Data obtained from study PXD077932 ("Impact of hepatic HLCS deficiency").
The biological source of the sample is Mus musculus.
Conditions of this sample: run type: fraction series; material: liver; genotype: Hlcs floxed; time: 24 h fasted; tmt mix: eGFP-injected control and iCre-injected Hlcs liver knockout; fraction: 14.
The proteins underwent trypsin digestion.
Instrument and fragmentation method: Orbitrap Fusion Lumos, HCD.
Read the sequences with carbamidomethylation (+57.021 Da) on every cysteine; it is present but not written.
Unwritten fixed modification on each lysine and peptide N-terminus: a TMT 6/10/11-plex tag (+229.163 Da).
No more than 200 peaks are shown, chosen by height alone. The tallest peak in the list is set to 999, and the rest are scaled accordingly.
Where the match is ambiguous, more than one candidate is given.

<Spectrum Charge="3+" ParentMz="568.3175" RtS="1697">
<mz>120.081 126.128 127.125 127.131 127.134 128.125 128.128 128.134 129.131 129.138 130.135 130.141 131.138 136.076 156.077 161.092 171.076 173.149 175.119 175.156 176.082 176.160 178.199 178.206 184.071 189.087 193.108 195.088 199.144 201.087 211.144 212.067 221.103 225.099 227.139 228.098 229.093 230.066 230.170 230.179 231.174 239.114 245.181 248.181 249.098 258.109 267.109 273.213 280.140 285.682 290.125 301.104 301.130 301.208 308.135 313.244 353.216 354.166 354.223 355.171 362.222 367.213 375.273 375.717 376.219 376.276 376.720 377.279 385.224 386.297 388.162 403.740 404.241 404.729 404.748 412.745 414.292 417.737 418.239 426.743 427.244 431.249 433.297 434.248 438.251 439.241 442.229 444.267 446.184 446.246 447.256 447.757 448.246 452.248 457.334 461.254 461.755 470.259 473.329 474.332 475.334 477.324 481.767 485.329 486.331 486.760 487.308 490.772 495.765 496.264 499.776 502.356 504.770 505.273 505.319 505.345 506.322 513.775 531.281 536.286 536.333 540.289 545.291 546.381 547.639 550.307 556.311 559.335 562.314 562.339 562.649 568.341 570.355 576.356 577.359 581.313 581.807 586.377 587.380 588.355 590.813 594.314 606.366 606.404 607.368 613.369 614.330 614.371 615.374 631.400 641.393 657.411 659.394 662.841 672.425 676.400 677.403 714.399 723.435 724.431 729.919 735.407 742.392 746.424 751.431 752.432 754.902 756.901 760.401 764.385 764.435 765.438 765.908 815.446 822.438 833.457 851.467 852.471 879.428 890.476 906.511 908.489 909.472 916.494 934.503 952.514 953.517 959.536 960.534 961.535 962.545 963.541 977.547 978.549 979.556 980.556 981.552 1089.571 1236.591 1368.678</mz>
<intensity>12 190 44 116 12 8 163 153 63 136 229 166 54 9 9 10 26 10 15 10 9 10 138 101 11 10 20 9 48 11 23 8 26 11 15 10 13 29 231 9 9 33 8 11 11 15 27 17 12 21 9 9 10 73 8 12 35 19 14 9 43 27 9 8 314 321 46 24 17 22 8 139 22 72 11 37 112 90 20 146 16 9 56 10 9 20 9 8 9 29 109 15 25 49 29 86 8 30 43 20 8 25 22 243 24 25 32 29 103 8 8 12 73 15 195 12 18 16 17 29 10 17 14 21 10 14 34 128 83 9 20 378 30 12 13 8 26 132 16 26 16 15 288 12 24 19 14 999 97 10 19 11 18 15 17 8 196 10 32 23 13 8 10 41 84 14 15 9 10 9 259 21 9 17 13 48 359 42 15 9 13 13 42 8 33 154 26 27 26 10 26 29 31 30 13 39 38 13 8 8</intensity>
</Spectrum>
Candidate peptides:
1. ALAEHTSSATEK [almost certain, 99%]
PTMs: only the fixed ones | Formula: C67[13C]8H125N17[15N]2O25 | Theoretical neutral mass: 1701.9303 Da | Share of listed intensity explained: 68% | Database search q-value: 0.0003 | From protein: Methionine synthase reductase (Mtrr, Q8C1A3) | Organism: Mus musculus | Neutral mass: 1701.931 Da | Residues the ladder does not order: none
Annotated peaks:
| m/z | ion |
|---|---|
| 126.13 | reporter |
| 127.13 | reporter |
| 127.13 | reporter |
| 127.13 | reporter |
| 128.13 | reporter |
| 128.13 | reporter |
| 128.13 | reporter |
| 129.13 | reporter |
| 129.14 | reporter |
| 130.14 | reporter |
| 130.14 | reporter |
| 131.14 | reporter |
| 161.09 | TS-CO internal |
| 171.08 | TS-H2O internal |
| 189.09 | TS internal |
| 201.09 | AE internal |
| 221.10 | HT-H2O internal |
| 230.17 | whole tag |
| 231.17 | whole tag 13C |
| 239.11 | HT internal |
| 249.10 | EH-H2O internal |
| 267.11 | EH internal |
| 273.21 | a(1) |
| 301.21 | b(1) |
| 367.21 | b(5)-H2O^2+ |
| 376.22 | b(5)^2+ |
| 376.28 | y(1) |
| 376.72 | b(5)^2+ 13C |
| 377.28 | y(1) 13C |
| 386.30 | a(2) |
| 414.29 | b(2) |
| 417.74 | b(6)-H2O^2+ |
| 418.24 | b(6)-H2O^2+ 13C |
| 426.74 | b(6)^2+ |
| 427.24 | b(6)^2+ 13C |
| 457.33 | a(3) |
| 461.25 | b(7)-H2O^2+ |
| 461.76 | b(7)-H2O^2+ 13C |
| 470.26 | b(7)^2+ |
| 485.33 | b(3) |
| 486.33 | b(3) 13C |
| 487.31 | y(2)-H2O |
| 504.77 | b(8)-H2O^2+ |
| 505.27 | b(8)-H2O^2+ 13C |
| 505.32 | y(2) |
| 506.32 | y(2) 13C |
| 513.78 | b(8)^2+ |
| 536.29 | y(8)-H2O^2+ |
| 540.29 | b(9)-H2O^2+ |
| 545.29 | y(8)^2+ |
| 562.31 | precursor-H2O^3+ |
| 562.65 | precursor-H2O^3+ 13C |
| 586.38 | a(4) |
| 587.38 | a(4) 13C |
| 588.36 | y(3)-H2O |
| 590.81 | b(10)-H2O^2+ |
| 606.37 | y(3) |
| 607.37 | y(3) 13C |
| 614.37 | b(4) |
| 615.37 | b(4) 13C |
| 659.39 | y(4)-H2O |
| 677.40 | y(4) |
| 723.44 | a(5) |
| 746.42 | y(5)-H2O |
| 751.43 | b(5) |
| 752.43 | b(5) 13C |
| 764.44 | y(5) |
| 765.44 | y(5) 13C |
| 833.46 | y(6)-H2O |
| 851.47 | y(6) |
| 852.47 | y(6) 13C |
| 934.50 | y(7)-H2O |
| 952.51 | y(7) |
| 953.52 | y(7) 13C |
| 1089.57 | y(8) |